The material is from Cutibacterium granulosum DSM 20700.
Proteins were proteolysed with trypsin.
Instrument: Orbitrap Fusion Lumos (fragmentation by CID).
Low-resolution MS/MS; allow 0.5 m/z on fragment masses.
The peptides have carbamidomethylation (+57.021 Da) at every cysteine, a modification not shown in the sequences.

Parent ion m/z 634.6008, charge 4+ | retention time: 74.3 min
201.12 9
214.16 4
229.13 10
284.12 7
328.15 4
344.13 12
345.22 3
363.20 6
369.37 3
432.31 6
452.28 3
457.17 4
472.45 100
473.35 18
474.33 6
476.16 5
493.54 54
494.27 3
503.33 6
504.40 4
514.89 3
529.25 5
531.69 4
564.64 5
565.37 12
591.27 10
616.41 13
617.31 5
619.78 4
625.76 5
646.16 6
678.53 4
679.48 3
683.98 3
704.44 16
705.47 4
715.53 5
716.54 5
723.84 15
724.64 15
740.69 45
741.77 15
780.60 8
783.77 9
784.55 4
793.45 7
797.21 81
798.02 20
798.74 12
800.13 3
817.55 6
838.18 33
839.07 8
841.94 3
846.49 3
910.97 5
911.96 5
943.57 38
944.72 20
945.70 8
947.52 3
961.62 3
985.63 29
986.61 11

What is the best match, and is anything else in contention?
* VNPDLVHIHDPELIPMVLAWVK (secure)

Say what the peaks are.
432.31 y3, 503.33 y4, 616.41 y5, 715.53 y6, 846.49 y7, 943.57 y8, 472.45 y8²⁺, 704.44 y18³⁺, 214.16 b2, 683.98 b12²⁺, 740.69 b13²⁺, 910.97 b16²⁺, 229.13 y2-NH3, 797.21 b14²⁺ or b21³⁺, 617.31 y5 iso1, 944.72 y8 iso1

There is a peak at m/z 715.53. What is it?
m/z 715.53 is assigned as y6, that is, the last 6 residues (VLAWVK), charge 1+.

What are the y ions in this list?
y3, y4, y5, y6, y7, y8 and y18.

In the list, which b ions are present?
b2, b12, b13 and b16.